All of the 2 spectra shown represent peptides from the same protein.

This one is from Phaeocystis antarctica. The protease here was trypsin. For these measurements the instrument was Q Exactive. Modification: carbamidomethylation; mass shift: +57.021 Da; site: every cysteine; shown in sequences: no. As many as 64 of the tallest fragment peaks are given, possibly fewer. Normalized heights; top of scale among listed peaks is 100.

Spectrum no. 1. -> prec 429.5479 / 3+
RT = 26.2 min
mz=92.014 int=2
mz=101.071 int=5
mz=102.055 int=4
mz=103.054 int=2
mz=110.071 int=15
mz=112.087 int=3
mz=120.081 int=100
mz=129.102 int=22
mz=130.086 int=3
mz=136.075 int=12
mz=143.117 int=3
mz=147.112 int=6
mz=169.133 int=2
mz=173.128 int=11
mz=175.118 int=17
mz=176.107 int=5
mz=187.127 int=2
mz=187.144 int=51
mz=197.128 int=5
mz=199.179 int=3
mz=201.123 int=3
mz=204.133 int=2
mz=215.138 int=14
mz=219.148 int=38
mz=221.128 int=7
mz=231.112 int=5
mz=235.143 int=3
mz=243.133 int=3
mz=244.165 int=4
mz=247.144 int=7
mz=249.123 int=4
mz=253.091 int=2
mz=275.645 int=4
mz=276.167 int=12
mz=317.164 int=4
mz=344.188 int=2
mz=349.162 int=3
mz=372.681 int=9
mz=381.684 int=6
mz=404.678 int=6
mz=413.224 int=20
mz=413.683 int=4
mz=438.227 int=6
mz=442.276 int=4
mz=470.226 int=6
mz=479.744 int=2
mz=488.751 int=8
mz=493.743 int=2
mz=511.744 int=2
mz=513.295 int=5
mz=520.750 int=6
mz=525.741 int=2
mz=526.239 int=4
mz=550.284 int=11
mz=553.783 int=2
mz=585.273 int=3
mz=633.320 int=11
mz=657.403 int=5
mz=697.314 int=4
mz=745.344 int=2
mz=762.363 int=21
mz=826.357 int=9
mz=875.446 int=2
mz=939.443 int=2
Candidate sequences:
1. VFTIEM(ox)HHTR (99%)
Peak annotations:
  102.055 imm. E
  110.071 imm. H
  112.087 imm. R-NH3
  120.081 imm. F
  175.118 y1
  187.144 int TI-CO
  197.128 int TI-H2O
  215.138 int TI
  219.148 a2
  221.128 int FT-CO
  231.112 int FT-H2O
  243.133 int IE
  247.144 b2
  249.123 int FT
  275.645 y4^2
  276.167 y2
  317.164 y5-CH4SO^2
  349.162 y5^2
  381.684 y6-CH4SO^2
  404.678 y6-H2O^2
  413.224 y3
  413.683 y6^2
  438.227 y7-CH4SO^2
  470.226 y7^2
  488.751 y8-CH4SO^2
  511.744 y8-H2O^2
  520.750 y8^2
  550.284 y4
  585.273 y9-H2O^2
  633.320 y5-CH4SO
  697.314 y5
  762.363 y6-CH4SO
  826.357 y6
  875.446 y7-CH4SO
  939.443 y7

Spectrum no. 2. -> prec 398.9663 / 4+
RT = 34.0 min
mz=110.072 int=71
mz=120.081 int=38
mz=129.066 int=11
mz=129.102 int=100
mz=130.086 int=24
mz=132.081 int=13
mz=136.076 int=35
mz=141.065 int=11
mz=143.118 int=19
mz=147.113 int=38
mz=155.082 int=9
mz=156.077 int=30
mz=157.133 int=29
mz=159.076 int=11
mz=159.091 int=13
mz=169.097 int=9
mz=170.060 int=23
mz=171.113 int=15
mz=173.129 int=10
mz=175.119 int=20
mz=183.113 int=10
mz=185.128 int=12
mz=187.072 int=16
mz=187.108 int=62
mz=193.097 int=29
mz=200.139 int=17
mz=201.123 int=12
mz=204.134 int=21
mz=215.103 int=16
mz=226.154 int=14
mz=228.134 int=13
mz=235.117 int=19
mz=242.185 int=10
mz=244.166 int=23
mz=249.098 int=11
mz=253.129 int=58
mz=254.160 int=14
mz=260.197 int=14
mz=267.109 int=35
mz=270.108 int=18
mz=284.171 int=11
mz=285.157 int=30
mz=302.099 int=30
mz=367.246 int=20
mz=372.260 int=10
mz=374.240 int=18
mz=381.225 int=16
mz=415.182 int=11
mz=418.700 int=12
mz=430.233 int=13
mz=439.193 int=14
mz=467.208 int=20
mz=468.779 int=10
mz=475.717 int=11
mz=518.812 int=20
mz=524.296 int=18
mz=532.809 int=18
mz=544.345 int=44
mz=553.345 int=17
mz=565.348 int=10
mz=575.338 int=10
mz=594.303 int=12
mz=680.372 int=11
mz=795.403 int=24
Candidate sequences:
1. HETAKPGDNVGLNIK (99%)
Peak annotations:
  110.072 imm. H
  129.102 y1-H2O
  130.086 y1-NH3
  147.113 y1
  242.185 y2-H2O
  244.166 y4^2
  249.098 b2-H2O
  260.197 y2
  267.109 b2
  270.108 int PGD
  285.157 int GLN
  374.240 y3
  418.700 b8^2
  430.233 int ETAK
  439.193 b4
  467.208 b9-NH3^2
  475.717 b9^2
  544.345 y5

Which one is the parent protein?
Tr-type G domain-containing protein (PANT1444_LOCUS10410, A0A7S0ELL7).

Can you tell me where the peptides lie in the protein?
VFTIEMHHTR (310-319), HETAKPGDNVGLNIK (320-334).

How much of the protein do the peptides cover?
covered=25; length=479 residues; coverage=5%